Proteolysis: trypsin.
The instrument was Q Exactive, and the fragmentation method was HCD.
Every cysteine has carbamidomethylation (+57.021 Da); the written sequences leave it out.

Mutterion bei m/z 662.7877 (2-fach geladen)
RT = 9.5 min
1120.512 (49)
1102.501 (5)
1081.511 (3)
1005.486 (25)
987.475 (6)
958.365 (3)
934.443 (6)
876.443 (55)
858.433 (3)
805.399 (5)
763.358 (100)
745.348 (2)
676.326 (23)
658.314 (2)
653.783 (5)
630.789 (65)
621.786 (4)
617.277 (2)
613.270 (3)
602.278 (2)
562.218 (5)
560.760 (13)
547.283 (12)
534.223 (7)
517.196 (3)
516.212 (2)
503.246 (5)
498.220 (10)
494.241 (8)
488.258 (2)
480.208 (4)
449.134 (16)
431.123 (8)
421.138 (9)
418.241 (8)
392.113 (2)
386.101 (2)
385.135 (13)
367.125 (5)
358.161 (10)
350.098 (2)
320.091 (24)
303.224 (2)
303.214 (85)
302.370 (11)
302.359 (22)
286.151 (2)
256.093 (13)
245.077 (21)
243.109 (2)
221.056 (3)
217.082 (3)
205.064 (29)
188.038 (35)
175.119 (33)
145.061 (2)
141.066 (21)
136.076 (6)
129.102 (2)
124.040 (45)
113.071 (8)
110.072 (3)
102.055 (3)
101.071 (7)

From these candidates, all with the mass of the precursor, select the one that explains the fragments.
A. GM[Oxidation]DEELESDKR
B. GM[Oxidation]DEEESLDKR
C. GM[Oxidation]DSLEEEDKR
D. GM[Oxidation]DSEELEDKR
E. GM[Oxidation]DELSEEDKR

E = GM[Oxidation]DELSEEDKR. b and y ions matched in the spectrum: 11 for A, 11 for B, 11 for C, 10 for D and 15 for E.

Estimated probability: 99%
Fragment ions: 175.119 [y1+] | 303.214 [y2+] | 418.241 [y3+] | 547.283 [y4+] | 676.326 [y5+] | 763.358 [y6+] | 876.443 [y7+] | 1005.486 [y8+] | 503.246 [y8++] | 1120.512 [y9+] | 560.760 [y9++] | 205.064 [b2+] | 320.091 [b3+] | 449.134 [b4+] | 562.218 [b5+] | 658.314 [y5-H2O+] | 745.348 [y6-H2O+] | 858.433 [y7-H2O+] | 987.475 [y8-H2O+] | 494.241 [y8-H2O++] | 1102.501 [y9-H2O+] | 141.066 [b2-CH4SO+] | 256.093 [b3-CH4SO+] | 385.135 [b4-CH4SO+] | 431.123 [b4-H2O+] | 498.220 [b5-CH4SO+] | 958.365 [b9-CH4SO+] | 421.138 [a4+] | 534.223 [a5+] | 630.789 [p-CH4SO++] | 653.783 [p-H2O++] | 217.082 [internal-SE] | 245.077 [internal-DE] | 358.161 [internal-DEL] | 392.113 [internal-M[Oxidation]DE] | 102.055 [imm E]